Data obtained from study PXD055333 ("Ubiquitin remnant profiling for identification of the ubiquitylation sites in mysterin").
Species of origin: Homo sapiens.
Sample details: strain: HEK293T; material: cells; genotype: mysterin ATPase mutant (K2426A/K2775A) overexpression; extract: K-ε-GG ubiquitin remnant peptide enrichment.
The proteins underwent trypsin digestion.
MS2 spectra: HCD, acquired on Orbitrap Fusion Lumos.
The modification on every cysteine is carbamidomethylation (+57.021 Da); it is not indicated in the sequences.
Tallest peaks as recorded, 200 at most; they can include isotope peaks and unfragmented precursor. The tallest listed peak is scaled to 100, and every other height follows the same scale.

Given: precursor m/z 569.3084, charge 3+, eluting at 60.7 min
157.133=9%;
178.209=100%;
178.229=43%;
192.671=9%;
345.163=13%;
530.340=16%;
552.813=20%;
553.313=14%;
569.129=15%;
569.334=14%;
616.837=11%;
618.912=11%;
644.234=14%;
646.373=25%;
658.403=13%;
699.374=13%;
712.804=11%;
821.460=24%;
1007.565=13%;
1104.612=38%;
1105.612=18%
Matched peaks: {"157.133": "a2", "345.163": "b3", "530.340": "y3", "552.813": "y8^2+", "553.313": "y8^2+ 13C", "658.403": "y4", "821.460": "y5", "1007.565": "y7", "1104.612": "y8", "1105.612": "y8 13C"}
Plausible peptides: {"IACVSAPSVYQK[GG]LR": 0.90}
Precursor error: +3.1 ppm
Explained intensity: 40%
Backbone bonds with an ion: 6 of 13
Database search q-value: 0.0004
Source protein: EEF1A lysine methyltransferase 1 (EEF1AKMT1, Q8WVE0)
Measured neutral mass: 1704.903 Da